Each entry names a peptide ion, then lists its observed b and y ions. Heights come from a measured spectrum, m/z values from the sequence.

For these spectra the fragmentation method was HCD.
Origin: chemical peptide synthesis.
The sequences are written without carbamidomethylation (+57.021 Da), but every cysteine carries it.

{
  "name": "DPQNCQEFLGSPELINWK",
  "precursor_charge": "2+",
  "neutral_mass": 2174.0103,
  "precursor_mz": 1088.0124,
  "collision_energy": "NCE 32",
  "x": [447.24, 1043.55, 899.50, 560.32, 1156.64, 333.19, 1303.70, 455.19, 673.40, 615.22, 986.53, 1019.39, 341.15, 872.32, 1132.47, 1432.75, 743.28, 1276.53, 213.09, 147.11, 1834.88, 1560.81, 1720.84, 802.45, 1189.49, 1030.50, 1502.62],
  "h": [999, 859, 821, 369, 358, 350, 335, 323, 307, 271, 252, 215, 212, 207, 205, 186, 116, 99, 99, 90, 79, 70, 61, 40, 38, 32, 28],
  "assignment": ["y3", "y9", "y7", "y4", "y10", "y2", "y11", "b4", "y5", "b5", "y8", "b8", "b3", "b7", "b9", "y12", "b6", "b11", "b2", "y1", "y15", "y13", "y14", "y6", "b10", "y17 2+", "b13"]
}

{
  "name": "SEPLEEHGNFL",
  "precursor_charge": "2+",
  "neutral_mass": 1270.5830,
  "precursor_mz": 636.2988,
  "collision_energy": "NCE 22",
  "x": [528.26, 1055.52, 217.08, 570.75, 845.38, 279.17, 993.43, 716.34, 958.46, 1140.50, 587.29, 314.13, 427.22, 556.26, 592.78, 497.22, 822.36, 450.23, 685.30, 393.21, 879.38, 440.20],
  "h": [999, 194, 126, 52, 27, 26, 25, 13, 13, 10, 8, 7, 7, 6, 6, 5, 3, 2, 2, 1, 1, 1],
  "assignment": ["y9 2+", "y9", "b2", "b10 2+", "y7", "y2", "b9", "y6", "y8", "b10", "y5", "b3", "b4", "b5", "y10 2+", "b9 2+", "b7", "y4", "b6", "y3", "b8", "b8 2+"]
}

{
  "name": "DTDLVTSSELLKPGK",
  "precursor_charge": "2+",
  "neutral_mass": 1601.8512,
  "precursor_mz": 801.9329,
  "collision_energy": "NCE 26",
  "x": [1059.60, 301.19, 445.19, 332.11, 1158.67, 544.26, 958.56, 429.28, 1061.50, 871.52, 1174.58, 645.31, 636.38, 693.90, 744.42, 579.84, 655.45, 784.49, 542.37, 530.31, 948.42, 217.08, 732.34, 147.11, 204.13, 1271.76, 1386.78, 1302.68, 819.37],
  "h": [999, 912, 613, 525, 390, 337, 312, 309, 156, 152, 136, 130, 129, 101, 92, 79, 77, 75, 73, 67, 58, 48, 42, 36, 33, 32, 22, 13, 11],
  "assignment": ["y10", "y3", "b4", "b3", "y11", "b5", "y9", "y4", "b10", "y8", "b11", "b6", "y12 2+", "y13 2+", "y14 2+", "y11 2+", "y6", "y7", "y5", "y10 2+", "b9", "b2", "b7", "y1", "y2", "y12", "y13", "b12", "b8"]
}